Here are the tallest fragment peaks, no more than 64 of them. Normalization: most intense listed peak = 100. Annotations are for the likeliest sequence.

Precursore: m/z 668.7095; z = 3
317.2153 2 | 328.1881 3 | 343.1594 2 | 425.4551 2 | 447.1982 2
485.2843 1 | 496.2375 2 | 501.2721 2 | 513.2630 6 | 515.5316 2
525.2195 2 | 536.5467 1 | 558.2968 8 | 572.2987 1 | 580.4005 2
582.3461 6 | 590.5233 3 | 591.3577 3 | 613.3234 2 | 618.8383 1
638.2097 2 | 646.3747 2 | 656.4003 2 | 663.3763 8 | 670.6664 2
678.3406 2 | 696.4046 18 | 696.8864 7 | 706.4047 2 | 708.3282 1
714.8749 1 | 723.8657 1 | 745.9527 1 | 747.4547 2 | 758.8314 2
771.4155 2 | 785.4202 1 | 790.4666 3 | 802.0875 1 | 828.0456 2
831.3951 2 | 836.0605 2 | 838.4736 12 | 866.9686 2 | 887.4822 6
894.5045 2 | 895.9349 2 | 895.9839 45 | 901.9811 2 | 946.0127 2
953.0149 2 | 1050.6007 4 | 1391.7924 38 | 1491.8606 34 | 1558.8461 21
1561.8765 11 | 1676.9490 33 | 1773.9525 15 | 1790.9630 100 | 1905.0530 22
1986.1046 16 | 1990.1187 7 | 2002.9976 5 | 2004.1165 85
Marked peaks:
m/z 317.2153: y3
m/z 328.1881: b3
m/z 343.1594: int. LDN
m/z 496.2375: b5-NH3
m/z 513.2630: b5
m/z 582.3461: y10²⁺
m/z 646.3747: y11²⁺
m/z 771.4155: b14-H2O²⁺
m/z 887.4822: y16-H2O²⁺
m/z 894.5045: y8
m/z 953.0149: y17²⁺
m/z 1050.6007: y9
m/z 1491.8606: y13
m/z 1676.9490: y15
m/z 1773.9525: y16-H2O
m/z 1905.0530: y17
m/z 2004.1165: precursor
Leading candidate: VLDNAVTQIRPLQ(-17.03)QQGIK
Assignment confidence: unlikely, 10%
Not ruled out: VLDNAVTQIRPLQQQ(-17.03)GIK [unlikely, 10%]; VLDNAVTQIRPLQQ(-17.03)QGIK [unlikely, 10%]
Same sequence; the site is what is uncertain.
Measured neutral mass: 2003.107 Da

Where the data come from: Proteins were digested with trypsin. Instrument: timsTOF Pro; fragmentation: CID.